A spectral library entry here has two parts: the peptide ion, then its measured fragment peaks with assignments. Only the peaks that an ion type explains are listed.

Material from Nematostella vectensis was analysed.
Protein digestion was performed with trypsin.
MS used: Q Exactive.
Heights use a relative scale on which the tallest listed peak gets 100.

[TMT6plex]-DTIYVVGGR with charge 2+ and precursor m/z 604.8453
112.087:18.8 [Imm-R-NH3]
115.050:2.0 [int GG]
136.075:33.2 [Imm-Y]
157.097:3.3 [int VG]
157.108:3.3 [y1-H2O+]
158.092:36.6 [y1-NH3+]
171.149:2.4 [int VV-CO]
175.118:54.7 [y1+]
199.144:2.3 [int VV]
214.117:2.3 [int VGG]
215.113:15.0 [y2-NH3+]
230.169:58.3 [tag ion]
232.139:6.0 [y2+]
235.143:2.7 [int YV-CO]
263.138:7.0 [int YV]
277.154:2.5 [int IY]
289.160:11.9 [y3+]
345.196:40.8 [b1+]
371.202:15.1 [y4-NH3+]
376.223:2.5 [int IYV]
378.201:5.6 [int TIY]
388.229:13.2 [y4+]
418.248:8.9 [a2+]
428.229:2.6 [b2-H2O+]
446.243:26.2 [b2+]
470.271:2.6 [y5-NH3+]
477.269:4.5 [int TIYV]
487.297:10.3 [y5+]
531.333:12.1 [a3+]
541.316:2.3 [b3-H2O+]
559.327:52.0 [b3+]
595.838:16.3 [p-H2O++]
633.330:2.8 [y6-NH3+]
650.359:22.8 [y6+]
694.395:9.5 [a4+]
722.389:100.0 [b4+]
763.444:14.3 [y7+]
793.463:8.3 [a5+]
821.457:63.9 [b5+]
846.481:2.4 [y8-H2O+]
864.490:57.1 [y8+]
892.529:2.7 [a6+]
920.526:17.0 [b6+]
977.546:5.8 [b7+]
1034.562:3.9 [b8+]
How sure: 99%